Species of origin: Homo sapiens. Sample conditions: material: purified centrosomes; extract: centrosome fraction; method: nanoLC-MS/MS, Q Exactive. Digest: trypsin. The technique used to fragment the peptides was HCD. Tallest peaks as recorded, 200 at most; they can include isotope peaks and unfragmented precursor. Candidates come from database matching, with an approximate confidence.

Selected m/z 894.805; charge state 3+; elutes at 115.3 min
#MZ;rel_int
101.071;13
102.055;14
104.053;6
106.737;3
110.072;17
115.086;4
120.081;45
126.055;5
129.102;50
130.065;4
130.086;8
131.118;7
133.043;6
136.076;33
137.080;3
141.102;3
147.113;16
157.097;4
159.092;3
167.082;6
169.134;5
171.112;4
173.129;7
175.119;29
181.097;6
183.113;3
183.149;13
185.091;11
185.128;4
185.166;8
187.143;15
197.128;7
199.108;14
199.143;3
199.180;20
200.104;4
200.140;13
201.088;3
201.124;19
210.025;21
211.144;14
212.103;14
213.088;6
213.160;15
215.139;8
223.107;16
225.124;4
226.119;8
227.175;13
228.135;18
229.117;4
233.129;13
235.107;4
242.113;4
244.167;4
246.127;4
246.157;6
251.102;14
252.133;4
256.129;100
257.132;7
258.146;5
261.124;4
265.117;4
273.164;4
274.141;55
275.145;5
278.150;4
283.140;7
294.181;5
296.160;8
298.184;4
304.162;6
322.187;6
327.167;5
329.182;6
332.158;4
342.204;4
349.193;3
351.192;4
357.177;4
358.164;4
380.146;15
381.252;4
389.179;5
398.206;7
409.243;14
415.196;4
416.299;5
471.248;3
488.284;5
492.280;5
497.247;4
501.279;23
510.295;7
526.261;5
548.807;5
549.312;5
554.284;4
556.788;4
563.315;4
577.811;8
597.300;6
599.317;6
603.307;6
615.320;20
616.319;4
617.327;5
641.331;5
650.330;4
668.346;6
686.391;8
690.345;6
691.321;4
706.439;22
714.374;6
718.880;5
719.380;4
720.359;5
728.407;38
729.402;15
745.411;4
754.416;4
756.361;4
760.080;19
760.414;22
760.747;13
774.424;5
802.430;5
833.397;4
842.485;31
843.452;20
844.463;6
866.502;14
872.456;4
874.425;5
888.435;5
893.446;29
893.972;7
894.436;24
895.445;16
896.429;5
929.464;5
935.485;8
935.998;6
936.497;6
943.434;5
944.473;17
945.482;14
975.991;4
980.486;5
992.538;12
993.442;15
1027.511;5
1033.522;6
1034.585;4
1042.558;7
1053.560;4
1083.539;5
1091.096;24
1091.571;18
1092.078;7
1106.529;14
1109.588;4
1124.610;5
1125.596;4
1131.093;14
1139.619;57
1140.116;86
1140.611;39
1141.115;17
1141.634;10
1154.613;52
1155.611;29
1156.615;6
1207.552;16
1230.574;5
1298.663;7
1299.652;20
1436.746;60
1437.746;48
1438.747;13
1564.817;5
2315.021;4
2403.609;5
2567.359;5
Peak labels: 175.119 = y1 +R, 501.279 = y5, 615.320 = y6 +N, 728.407 = y7 +L, 944.473 = y9 +TD, 1154.613 = y11 +PL, 577.811 = y11++, 1436.746 = y14 +PNA, 718.880 = y14++, 1564.817 = y15 +K, 935.485 = y18++ +TGF, 1042.558 = y20++ +TI, 1091.096 = y21++ +P, 1139.619 = y22++ +P, 274.141 = b3 +SSV, 1091.571 = b21++, 597.300 = y6-H2O, 774.424 = y15-NH3++, 256.129 = b3-H2O, 720.359 = b14-H2O++, 1131.093 = b22-H2O++, 171.112 = int PT-CO, 181.097 = int PT-H2O, 183.149 = int PL-CO, 187.143 = int TI-CO, 197.128 = int TI-H2O, 199.108 = int PT, 200.140 = int LN-CO, 201.124 = int DL-CO, 211.144 = int PL, 212.103 = int PN, 215.139 = int TI, 228.135 = int LN, 229.117 = int DL, 278.150 = int PPT-H2O, 283.140 = int PNA, 296.160 = int PPT, 327.167 = int PAAS, 409.243 = int PPTI, 510.295 = int PPTIT, 617.327 = int PTITGF, 104.053 = M immonium, 120.081 = F immonium, 257.132 = b3-H2O isotope, 275.145 = b3 isotope, 616.319 = y6 isotope, 719.380 = y14++ isotope, 945.482 = y9 isotope, 1092.078 = b21++ isotope, 1140.116 = y22++ isotope, 1140.611 = y22++ 2nd isotope, 1141.115 = y22++ 3rd isotope, 1155.611 = y11 isotope, 1156.615 = y11 2nd isotope, 1437.746 = y14 isotope, 1438.747 = y14 2nd isotope
Leading candidate: SSVMPPTITGFKPNAPLTDLNPAASR (confidence 99%)
Modified residues: none | Organism: Homo sapiens | Measured neutral mass: 2681.393 Da | Residues whose order the peaks leave open: S1-V3, T7-I8, T9-F11, P13-A15, P16-L17, T18-D19, P22-S25